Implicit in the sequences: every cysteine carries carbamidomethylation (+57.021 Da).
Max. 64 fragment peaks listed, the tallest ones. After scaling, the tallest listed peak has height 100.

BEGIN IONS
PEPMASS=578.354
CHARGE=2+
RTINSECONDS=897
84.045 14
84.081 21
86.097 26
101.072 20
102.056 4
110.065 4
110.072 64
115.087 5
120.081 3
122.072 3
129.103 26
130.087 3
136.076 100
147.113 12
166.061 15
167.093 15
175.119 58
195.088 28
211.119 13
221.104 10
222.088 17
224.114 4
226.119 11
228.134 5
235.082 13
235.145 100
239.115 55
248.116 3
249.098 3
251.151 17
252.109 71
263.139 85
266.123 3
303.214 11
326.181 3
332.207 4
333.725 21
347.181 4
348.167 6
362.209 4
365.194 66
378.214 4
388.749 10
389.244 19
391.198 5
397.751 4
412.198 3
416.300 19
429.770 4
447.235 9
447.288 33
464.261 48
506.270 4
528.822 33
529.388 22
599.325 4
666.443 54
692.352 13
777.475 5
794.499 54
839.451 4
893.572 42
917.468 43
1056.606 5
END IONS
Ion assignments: imm(Y) at 136.076 | a2+ at 235.145 | b2+ at 263.139 | int. VQH at 365.194 | imm(H) at 110.072 | y1+ at 175.119 | y6+ at 794.499 | y5+ at 666.443 | y7+ at 893.572 | y8++ at 528.822 | y7++ at 447.288 | imm(L/I) at 86.097 | y4+ at 529.388 | imm(K-NH3) at 84.081 | y5++ at 333.725 | imm(Q) at 101.072 | y6-NH3++ at 389.244 | y3+ at 416.300 | int. HL at 251.151 | imm(Q-NH3) at 84.045 | y2+ at 303.214 | y6-NH3+ at 777.475 | int. VQ at 228.134 | int. YVQ at 391.198 | b3+ at 362.209 | y6++ at 397.751 | int. QH at 266.123
Candidate sequences: {"VYVQHLLKR": 0.99}
Modifications: none | Chemical formula: C54H90N16O12 | Monoisotopic mass: 1154.6924 Da | Cleavages seen: 8 of 8 | Protein: NADPH--cytochrome P450 reductase (Por, P37040) | Neutral mass: 1154.693 Da

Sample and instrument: Sample source (organism): Mus musculus. Sample details: strain: GAN-KP gastric cancer cells; material: extracellular vesicles from conditioned medium. The enzyme used for digestion was trypsin. These spectra were measured on Q Exactive.